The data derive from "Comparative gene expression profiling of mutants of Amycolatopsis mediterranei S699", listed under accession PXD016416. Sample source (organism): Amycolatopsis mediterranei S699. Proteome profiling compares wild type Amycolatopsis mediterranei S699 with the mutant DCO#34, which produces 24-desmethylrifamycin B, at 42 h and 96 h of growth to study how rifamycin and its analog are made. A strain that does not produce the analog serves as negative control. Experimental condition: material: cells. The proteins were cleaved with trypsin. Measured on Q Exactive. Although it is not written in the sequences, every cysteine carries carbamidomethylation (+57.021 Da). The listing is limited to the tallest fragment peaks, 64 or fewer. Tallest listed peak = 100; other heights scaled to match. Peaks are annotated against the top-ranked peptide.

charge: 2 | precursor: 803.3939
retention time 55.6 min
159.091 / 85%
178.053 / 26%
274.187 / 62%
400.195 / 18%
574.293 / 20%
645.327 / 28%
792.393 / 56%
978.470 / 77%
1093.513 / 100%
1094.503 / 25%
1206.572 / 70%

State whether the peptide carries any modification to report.
Negative.

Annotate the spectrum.
274.187 is y2 +VR | 574.293 is y5 +AND | 645.327 is y6 +A | 792.393 is y7 +F | 978.470 is y8 +W | 1093.513 is y9 +D | 1206.572 is y10 +L | 400.195 is b4 | 159.091 is immonium W

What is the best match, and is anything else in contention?
AAAWLDWFAANDVR
Reliability: 99%

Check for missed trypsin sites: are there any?
No missed cleavages.

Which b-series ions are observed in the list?
b4.

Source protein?
rRNA/tRNA methylase (RAM_13060, A0A9R0NUU4), residues 328 to 341.

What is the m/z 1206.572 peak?
The ion y10 accounts for m/z 1206.572: the last 10 residues (LDWFAANDVR), charge 1+.